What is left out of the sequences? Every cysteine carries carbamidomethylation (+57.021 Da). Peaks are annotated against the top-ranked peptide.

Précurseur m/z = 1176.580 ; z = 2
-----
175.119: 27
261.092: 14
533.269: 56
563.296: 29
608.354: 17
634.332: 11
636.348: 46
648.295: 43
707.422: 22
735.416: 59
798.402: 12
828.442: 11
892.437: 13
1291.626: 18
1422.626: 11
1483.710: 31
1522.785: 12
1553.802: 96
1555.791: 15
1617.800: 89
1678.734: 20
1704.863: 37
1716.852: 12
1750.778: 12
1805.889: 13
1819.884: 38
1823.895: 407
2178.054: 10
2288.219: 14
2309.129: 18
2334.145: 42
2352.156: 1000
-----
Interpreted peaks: 175.119 y1 +R; 533.269 y5; 648.295 y6 +D; 1483.710 y13; 1823.895 y16 +PSR; 1704.863 b16; 1819.884 b17 +D; 2178.054 b21; 1805.889 y16-H2O; 2352.156 parent
Call: SALAADPSRPLVTFYDDATGER
Assignment confidence: 0.60

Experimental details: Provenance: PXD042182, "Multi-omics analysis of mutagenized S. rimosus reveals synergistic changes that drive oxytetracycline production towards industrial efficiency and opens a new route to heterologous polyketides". The specimen is from Streptomyces rimosus subsp. rimosus. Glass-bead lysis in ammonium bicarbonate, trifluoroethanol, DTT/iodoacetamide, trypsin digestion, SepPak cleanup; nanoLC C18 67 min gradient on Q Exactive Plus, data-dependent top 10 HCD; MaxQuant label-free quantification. Sample details: material: cells. Digestion: trypsin. Peaks come from MaxQuant's processed lists, in which most multiply charged fragments are given as 1+.